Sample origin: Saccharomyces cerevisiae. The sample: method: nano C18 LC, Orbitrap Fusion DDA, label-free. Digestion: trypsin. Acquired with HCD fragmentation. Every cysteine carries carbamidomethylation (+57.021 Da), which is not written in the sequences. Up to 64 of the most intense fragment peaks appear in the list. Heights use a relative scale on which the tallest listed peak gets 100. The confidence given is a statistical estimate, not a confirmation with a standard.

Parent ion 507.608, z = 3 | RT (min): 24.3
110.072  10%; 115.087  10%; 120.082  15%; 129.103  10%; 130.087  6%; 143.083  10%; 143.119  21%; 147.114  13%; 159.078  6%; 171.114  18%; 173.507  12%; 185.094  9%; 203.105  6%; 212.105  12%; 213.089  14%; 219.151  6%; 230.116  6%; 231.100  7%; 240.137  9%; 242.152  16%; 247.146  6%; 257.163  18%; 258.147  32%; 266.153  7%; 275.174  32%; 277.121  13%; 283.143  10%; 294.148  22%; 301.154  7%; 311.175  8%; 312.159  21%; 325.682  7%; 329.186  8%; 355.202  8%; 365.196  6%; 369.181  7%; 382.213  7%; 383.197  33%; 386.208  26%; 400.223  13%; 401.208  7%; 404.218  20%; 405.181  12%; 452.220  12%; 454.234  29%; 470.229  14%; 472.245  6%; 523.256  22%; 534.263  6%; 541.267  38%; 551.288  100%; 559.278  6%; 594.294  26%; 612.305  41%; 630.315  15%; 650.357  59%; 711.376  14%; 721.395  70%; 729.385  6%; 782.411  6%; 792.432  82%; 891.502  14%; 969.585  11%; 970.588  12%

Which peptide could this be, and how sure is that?
ETVAASAVAAVFEQK
Posterior probability: 99%

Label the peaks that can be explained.
  551.29 y4
  792.43 y7
  721.40 y6
  650.36 y5
  612.31 b7-H2O
  541.27 b6-H2O
  383.20 b4-H2O
  275.17 y2
  258.15 y2-NH3
  454.23 b5-H2O
  386.21 y3-H2O
  312.16 b3-H2O
  143.12 internal-VA-CO
  404.22 y3
  171.11 internal-VA
  257.16 y2-H2O
  242.15 internal-VAA
  630.32 b7
  120.08 imm F
  891.50 y8
  711.38 b8-H2O
  213.09 b2-H2O
  277.12 internal-FE
  147.11 y1
  212.11 internal-AAS-H2O
  405.18 internal-FEQ
  129.10 y1-H2O
  143.08 internal-AA
  115.09 internal-AA-CO
  329.19 internal-VAAS
  401.21 b4
  301.15 internal-AASA
  231.10 b2
  325.68 y5++
  559.28 b6
  219.15 internal-VF-CO
  130.09 y1-NH3
  472.25 b5
  534.26 y4-NH3
  729.39 b8
  203.11 a2
  782.41 b9-H2O
  230.12 internal-AAS
  247.15 internal-VF
  159.08 internal-AS

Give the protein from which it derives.
Pyruvate kinase 1 (CDC19, P00549), residues 380 to 394.

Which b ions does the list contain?
b2, b4, b5, b6, b7 and b8.

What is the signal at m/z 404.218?
mz=404.218; ion=y3; description=the last 3 residues (EQK), charge 1+

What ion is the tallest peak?
At m/z 551.288: y4, corresponding to the last 4 residues (FEQK), charge 1+.